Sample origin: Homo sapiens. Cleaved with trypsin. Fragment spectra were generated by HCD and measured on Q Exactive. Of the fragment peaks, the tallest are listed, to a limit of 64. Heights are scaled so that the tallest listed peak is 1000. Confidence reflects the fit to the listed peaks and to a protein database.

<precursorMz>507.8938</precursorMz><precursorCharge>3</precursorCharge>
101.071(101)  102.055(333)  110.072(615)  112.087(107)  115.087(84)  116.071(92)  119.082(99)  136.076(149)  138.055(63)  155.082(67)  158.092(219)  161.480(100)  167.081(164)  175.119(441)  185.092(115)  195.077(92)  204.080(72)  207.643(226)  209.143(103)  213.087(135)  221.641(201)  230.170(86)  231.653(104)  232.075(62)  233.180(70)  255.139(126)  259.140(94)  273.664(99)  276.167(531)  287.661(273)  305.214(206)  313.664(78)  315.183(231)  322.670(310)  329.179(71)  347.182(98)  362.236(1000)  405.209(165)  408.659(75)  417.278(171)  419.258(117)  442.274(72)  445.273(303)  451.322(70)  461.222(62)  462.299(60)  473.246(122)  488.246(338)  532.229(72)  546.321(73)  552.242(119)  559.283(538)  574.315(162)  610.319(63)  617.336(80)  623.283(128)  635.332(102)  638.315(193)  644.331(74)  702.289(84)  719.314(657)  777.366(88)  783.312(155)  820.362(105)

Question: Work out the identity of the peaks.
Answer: imm(E) (102.055) | imm(R-17) (112.087) | y(1)-17 (158.092) | y(1) (175.119) | y(2)-17 (259.140) | y(2) (276.167) | whole tag (305.214) | b(1) (362.236) | y(3) (405.209) | b(2)-64 (445.273) | y(4)-64 (488.246) | y(4) (552.242) | y(5)-64 (559.283) | b(3)-64 (574.315) | a(3) (610.319) | y(5) (623.283) | b(3) (638.315) | y(6)-64 (719.314) | y(6) (783.312) | y(7)-64 (820.362)

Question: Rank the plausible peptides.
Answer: [TMTpro]-GM[Oxidation]ETC[Carbamidomethyl]AM[Oxidation]ETR
Estimated confidence: high
Next best: none found

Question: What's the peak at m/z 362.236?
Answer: The ion at m/z 362.236 is b(1), corresponding to the first residue (G), charge 1+.

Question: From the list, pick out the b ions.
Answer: b1 and b3.

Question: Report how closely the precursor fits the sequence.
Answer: We calculate m/z 507.8937, so the error is +0.1 ppm.

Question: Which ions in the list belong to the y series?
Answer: y1, y2, y3, y4, y5 and y6.